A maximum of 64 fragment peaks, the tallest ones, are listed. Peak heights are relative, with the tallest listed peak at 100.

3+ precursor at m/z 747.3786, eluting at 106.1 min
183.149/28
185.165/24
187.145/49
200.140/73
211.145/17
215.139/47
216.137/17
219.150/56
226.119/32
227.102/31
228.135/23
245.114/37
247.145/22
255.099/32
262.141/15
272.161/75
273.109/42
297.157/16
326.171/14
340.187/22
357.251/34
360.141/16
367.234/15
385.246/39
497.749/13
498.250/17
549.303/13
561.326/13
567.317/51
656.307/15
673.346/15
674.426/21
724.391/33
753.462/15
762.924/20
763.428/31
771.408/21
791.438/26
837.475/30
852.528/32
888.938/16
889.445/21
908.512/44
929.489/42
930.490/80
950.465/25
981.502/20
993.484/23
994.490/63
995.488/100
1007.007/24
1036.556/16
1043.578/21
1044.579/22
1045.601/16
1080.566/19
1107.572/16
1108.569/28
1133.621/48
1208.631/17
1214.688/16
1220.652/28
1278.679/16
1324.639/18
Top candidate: NLLDNEPVHQVGN[Deamidated]FISSSLR
Chance of being right: 85%
Formula: C97H154N28O33 | Intensity explained: 15% | Cleavages seen: 8 of 19 | Measured neutral mass: 2239.114 Da | Order not shown by the fragments: N1-L2, D4-E6, P7-V8, G12-I15, S16-R20
Peaks accounted for: 200.14 (a2+) | 228.14 (b2+) | 549.30 (y5+) | 673.35 (y12++) | 771.41 (y14++) | 791.44 (y7-H2O+) | 950.47 (y17++) | 981.50 (y9+) | 1007.01 (y18++) | 1080.57 (y10+) | 1208.63 (y11+)

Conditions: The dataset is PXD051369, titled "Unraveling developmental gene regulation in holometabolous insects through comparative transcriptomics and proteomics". This sample is of Bombyx mori origin. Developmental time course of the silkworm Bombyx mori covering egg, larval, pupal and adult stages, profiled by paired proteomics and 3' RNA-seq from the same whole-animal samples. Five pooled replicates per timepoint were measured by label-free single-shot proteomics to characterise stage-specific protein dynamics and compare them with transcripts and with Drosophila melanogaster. Experimental condition: material: whole animal; time: pupa, day 3 post-pupation; stage: pupa. The proteins had been digested by trypsin. MS2 spectra: HCD, acquired on Orbitrap Exploris 480.